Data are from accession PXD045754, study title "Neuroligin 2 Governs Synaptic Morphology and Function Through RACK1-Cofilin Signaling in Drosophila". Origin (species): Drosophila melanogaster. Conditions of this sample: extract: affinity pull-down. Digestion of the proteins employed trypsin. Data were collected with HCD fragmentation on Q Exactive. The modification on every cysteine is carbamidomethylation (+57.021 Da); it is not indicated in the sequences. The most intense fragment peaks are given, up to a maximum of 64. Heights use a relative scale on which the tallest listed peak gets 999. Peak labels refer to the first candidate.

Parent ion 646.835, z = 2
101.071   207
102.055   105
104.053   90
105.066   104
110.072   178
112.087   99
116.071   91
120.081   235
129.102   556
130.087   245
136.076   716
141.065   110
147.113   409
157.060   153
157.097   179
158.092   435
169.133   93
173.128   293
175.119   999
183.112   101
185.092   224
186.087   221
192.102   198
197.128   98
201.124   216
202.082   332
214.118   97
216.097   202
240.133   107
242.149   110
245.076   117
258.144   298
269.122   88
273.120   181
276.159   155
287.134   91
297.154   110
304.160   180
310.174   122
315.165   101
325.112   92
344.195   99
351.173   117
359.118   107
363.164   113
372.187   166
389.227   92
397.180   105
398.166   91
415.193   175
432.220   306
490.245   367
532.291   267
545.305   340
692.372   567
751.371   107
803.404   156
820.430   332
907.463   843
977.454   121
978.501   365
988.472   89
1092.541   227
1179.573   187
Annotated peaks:
175.12: y1
304.16: y2
432.22: y3
545.31: y4
692.37: y5
820.43: y6
907.46: y7
978.50: y8
1092.54: y9
1179.57: y10
201.12: b2
315.17: b3
158.09: y1-17
287.13: y2-17
415.19: y3-17
803.40: y6-17
183.11: b2-18
297.15: b3-18
173.13: a2
186.09: internal NA
202.08: internal SN
216.10: internal SQ
242.15: internal LQ
273.12: internal SNA
363.16: internal SQF
101.07: Imm-Q
102.06: Imm-E
112.09: Imm-R-17
120.08: Imm-F
Call: LSNASQFLQER
Match confidence: 0.99
PTMs: none
Explained intensity: 56%
Backbone bonds with an ion: 10 of 10
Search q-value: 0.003
Protein match: Catalase (Cat, P17336)
Measured neutral mass: 1291.655 Da
Cleavage: one end was not made by the enzyme
Stretches of unproven order: none